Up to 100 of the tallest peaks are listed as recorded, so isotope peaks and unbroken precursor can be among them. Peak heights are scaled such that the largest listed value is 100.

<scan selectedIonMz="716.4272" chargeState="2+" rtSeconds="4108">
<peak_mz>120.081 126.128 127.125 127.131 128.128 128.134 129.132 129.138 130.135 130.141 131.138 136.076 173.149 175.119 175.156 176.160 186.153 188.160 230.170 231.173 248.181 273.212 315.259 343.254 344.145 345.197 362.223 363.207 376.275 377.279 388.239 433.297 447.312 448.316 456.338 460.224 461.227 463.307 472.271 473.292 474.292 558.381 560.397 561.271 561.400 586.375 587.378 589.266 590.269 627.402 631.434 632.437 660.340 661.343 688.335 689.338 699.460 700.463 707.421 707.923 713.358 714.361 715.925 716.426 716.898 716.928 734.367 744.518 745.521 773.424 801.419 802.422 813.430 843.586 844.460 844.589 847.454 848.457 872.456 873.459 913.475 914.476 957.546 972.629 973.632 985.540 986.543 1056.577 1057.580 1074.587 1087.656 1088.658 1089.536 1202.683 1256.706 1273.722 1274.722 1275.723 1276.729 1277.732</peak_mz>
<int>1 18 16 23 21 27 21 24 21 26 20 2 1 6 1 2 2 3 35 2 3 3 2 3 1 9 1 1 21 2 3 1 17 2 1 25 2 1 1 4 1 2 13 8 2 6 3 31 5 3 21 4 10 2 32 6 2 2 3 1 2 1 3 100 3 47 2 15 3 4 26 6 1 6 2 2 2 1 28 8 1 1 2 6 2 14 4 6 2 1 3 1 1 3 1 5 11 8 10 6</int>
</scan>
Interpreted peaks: 376.275 -> y1; 447.312 -> y2; 560.397 -> y3; 631.434 -> y4; 744.518 -> y5; 843.586 -> y6; 972.629 -> y7; 1087.656 -> y8; 345.197 -> b1; 460.224 -> b2; 589.266 -> b3; 688.335 -> b4; 801.419 -> b5; 872.456 -> b6; 985.540 -> b7; 1056.577 -> b8; 561.271 -> a3; 660.340 -> a4; 773.424 -> a5; 844.460 -> a6; 957.546 -> a7; 707.421 -> p-H2O++; 716.426 -> p++; 344.145 -> internal-DEV; 230.170 -> whole tag; 126.128 -> reporter; 127.125 -> reporter; 127.131 -> reporter; 128.128 -> reporter; 128.134 -> reporter; 129.132 -> reporter; 129.138 -> reporter; 130.135 -> reporter; 130.141 -> reporter; 131.138 -> reporter; 231.173 -> whole tag 13C; 377.279 -> y1 13C; 448.316 -> y2 13C; 461.227 -> b2 13C; 561.400 -> y3 13C; 590.269 -> b3 13C; 632.437 -> y4 13C; 661.343 -> a4 13C; 689.338 -> b4 13C; 707.923 -> p-H2O++ 13C; 716.928 -> p++ 13C; 745.521 -> y5 13C; 802.422 -> b5 13C; 844.589 -> y6 13C; 873.459 -> b6 13C; 973.632 -> y7 13C; 986.543 -> b7 13C; 1057.580 -> b8 13C; 1088.658 -> y8 13C
Candidates, best first:
1) [+229.1629]-DDEVIALAK[+229.1629] | near certain
Mods: a TMT 6/10/11-plex tag on the N-terminus and a TMT 6/10/11-plex tag on K9
Formula: C58[13C]8H112N12[15N]2O20
Precursor mass error: +0.8 ppm
Intensity explained: 86%
Bonds covered: 8 of 8
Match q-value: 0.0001
Protein's organism: Drosophila melanogaster
Order not fixed by the main ion series: none

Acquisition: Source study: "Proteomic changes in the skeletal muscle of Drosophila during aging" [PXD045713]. The sample derives from Drosophila melanogaster. Thoraces (50 per sample) homogenised in 8 M urea, LysC/trypsin digestion, TMT 10-plex labelling, pooled, basic pH reverse-phase fractionation, acidic pH C18 nanoLC-MS/MS on Orbitrap Fusion, data-dependent HCD. The sample: run type: fraction series; strain: w1118; material: thorax (skeletal muscle), male; mixed conditions: age 1 week and 8 weeks; fraction: 6. Protein digestion was performed with trypsin. These are HCD spectra acquired on Orbitrap Fusion.